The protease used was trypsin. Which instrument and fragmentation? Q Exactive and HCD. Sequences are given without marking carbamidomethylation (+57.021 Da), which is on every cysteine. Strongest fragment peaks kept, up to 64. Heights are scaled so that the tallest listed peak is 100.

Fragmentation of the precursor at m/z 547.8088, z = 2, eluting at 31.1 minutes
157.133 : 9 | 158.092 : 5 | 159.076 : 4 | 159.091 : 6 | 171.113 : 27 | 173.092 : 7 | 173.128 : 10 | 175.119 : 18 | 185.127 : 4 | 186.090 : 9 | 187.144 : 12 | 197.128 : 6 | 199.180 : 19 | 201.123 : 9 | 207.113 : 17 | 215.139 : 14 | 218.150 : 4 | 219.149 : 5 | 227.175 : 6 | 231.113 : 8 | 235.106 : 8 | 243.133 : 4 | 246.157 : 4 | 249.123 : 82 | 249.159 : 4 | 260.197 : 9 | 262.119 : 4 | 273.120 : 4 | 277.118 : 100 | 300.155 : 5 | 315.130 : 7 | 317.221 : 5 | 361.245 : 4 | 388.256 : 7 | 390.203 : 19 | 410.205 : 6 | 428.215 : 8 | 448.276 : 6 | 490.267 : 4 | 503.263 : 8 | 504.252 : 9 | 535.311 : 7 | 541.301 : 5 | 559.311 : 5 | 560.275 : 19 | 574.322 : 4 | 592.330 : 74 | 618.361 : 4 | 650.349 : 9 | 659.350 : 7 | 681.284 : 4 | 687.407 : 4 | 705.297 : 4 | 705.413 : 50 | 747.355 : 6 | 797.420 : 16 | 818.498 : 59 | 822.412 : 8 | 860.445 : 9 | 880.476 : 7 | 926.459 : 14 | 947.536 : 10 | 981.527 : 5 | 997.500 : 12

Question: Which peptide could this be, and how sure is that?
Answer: FELIGSSTIK 99%

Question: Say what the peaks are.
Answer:
ion	m/z
internal-IG	171.11
internal-TI-CO	187.14
internal-TI-H2O	197.13
internal-LI-CO	199.18
internal-TI	215.14
internal-LI	227.18
internal-EL	243.13
a2	249.12
y2	260.20
b2	277.12
y3	361.25
b3	390.20
y4	448.28
y5	535.31
y6-H2O	574.32
y6	592.33
y7-H2O	687.41
y7	705.41
y8	818.50
y9	947.54

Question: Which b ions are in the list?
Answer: b2 and b3.

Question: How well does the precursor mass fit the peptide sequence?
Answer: Taking 547.8082 as the calculated m/z, the error equals +1.0 ppm.